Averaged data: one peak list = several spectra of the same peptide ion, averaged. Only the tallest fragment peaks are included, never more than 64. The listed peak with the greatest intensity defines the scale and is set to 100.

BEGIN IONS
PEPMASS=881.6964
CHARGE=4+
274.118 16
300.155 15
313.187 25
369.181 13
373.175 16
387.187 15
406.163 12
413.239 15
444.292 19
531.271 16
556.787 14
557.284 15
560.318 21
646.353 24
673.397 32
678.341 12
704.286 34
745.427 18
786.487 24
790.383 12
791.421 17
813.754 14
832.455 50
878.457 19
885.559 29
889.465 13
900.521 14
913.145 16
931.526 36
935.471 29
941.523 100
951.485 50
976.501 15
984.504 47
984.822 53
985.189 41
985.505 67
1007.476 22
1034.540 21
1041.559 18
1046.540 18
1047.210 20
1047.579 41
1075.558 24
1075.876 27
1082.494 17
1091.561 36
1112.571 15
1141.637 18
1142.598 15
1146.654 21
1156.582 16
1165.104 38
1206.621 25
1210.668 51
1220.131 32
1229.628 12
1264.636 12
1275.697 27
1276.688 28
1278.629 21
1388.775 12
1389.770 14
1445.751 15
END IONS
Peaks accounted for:
531.27 → y(4)
678.34 → y(5) +F
791.42 → y(6) +L
878.46 → y(7) +S
1112.57 → y(9) +PH
556.79 → y(9)^2
1220.13 → y(21)^2
813.75 → y(21)^3
1276.69 → y(22)^2 +L
889.47 → y(23)^3 +N
913.15 → y(24)^3 +A
951.49 → y(25)^3 +D
984.50 → y(26)^3 +V
1046.54 → y(27)^3 +W
1075.56 → y(28)^3 +S
300.16 → b(3) +GEI
387.19 → b(4) +S
1206.62 → b(22)^2
369.18 → b(4)-H2O
557.28 → y(9)^2+i
984.82 → y(26)^3+i
1075.88 → y(28)^3+i
Proposed sequence: GEISWVDANLGVDEIREQLLSSPHSLFPVC(cam)R [highly likely, 90%]
Modified residues: carbamidomethylation on C30 | Calculated monoisotopic mass: 3522.7566 Da | Matched intensity: 31% | Protein match: UPF0053 inner membrane protein YoaE (yoaE, P0AEC0) | Protein's organism: Escherichia coli | Residues whose order the peaks leave open: G1-I3, G11-S22, P23-H24, P28-R31

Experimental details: Taxonomy: Escherichia coli. Fragmentation type: HCD.